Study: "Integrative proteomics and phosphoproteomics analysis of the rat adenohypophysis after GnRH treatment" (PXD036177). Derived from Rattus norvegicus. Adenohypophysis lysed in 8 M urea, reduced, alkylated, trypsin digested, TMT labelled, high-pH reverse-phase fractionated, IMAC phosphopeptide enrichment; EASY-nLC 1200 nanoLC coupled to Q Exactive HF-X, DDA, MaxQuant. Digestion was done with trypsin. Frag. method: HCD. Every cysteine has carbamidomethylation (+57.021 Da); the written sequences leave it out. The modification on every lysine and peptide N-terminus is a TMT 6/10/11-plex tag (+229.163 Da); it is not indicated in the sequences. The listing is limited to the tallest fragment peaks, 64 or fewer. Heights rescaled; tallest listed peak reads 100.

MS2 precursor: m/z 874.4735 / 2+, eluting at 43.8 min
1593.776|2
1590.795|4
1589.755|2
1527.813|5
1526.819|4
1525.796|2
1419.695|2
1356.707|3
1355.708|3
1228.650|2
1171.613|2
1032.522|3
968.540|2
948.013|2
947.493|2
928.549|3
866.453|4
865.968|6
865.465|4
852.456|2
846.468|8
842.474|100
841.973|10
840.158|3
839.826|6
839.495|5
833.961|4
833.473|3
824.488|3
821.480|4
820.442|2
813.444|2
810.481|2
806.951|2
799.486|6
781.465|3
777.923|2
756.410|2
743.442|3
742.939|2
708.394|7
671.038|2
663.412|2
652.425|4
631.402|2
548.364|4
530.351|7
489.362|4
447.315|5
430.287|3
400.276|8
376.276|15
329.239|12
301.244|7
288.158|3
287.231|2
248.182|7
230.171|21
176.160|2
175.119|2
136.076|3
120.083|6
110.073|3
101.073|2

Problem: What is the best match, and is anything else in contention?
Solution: VTM(ox)NEFEYLK
Est. probability: 99%

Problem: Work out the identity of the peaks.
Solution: 120.083 immonium F; 136.076 immonium Y; 230.171 whole tag; 301.244 a1; 329.239 b1; 376.276 y1; 430.287 b2; 489.362 y2; 652.425 y3; 756.410 b5-CH4SO; 781.465 y4; 842.474 parent-CH4SO++; 865.465 parent-H2O++; 865.968 parent-NH3++; 1032.522 b7-CH4SO; 1171.613 y7; 1355.708 y9-CH4SO; 1356.707 y9-CH4SO isotope; 1419.695 y9

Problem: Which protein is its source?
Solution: RAC-alpha serine/threonine-protein kinase (Akt1, P47196), residues 145 to 154.

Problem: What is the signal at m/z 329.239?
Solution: The annotation at m/z 329.239 is b1, which stands for the first residue (V), charge 1+.